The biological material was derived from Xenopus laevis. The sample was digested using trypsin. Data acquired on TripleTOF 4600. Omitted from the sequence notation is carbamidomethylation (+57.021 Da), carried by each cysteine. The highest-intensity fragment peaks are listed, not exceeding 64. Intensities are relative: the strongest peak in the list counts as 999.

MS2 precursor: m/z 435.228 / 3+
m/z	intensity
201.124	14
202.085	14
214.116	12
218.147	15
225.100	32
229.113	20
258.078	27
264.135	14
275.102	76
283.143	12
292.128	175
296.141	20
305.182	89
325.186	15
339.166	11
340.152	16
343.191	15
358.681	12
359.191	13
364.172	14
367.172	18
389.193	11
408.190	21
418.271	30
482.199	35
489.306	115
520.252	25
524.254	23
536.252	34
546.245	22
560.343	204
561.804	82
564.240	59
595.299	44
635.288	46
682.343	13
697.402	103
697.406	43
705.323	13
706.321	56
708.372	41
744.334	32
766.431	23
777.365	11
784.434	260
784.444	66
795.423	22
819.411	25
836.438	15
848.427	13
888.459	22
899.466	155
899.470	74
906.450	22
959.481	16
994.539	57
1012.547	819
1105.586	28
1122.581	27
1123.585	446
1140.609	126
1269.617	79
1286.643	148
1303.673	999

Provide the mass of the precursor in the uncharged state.
The neutral mass is 1302.662 Da, from (m/z − 1.00728) × 3.

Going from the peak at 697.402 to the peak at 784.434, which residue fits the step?
Here the gap is 87.032, a match for serine (S) with its residue mass of 87.032.

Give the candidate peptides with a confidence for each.
YQLDSHAAISAK
Chance of being right: 0.99

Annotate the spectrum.
201.124 -> y2-NH3 | 225.100 -> internal SH | 264.135 -> a2 | 275.102 -> b2-NH3 | 292.128 -> b2 | 305.182 -> y3 | 367.172 -> internal SHAA | 408.190 -> b7²⁺ | 418.271 -> y4 | 489.306 -> y5 | 560.343 -> y6 | 561.804 -> y11-H2O²⁺ | 697.402 -> y7 | 744.334 -> b6 | 766.431 -> y8-H2O | 784.434 -> y8 | 899.466 -> y9 | 994.539 -> y10-H2O | 1012.547 -> y10 | 1123.585 -> y11-NH3 | 1140.609 -> y11 | 1303.673 -> precursor

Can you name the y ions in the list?
y3, y4, y5, y6, y7, y8, y9, y10 and y11.

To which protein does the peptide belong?
Non-selective voltage-gated ion channel VDAC2 (vdac2, P81004), residues 224 to 235 (other genes whose proteins hold it: 1).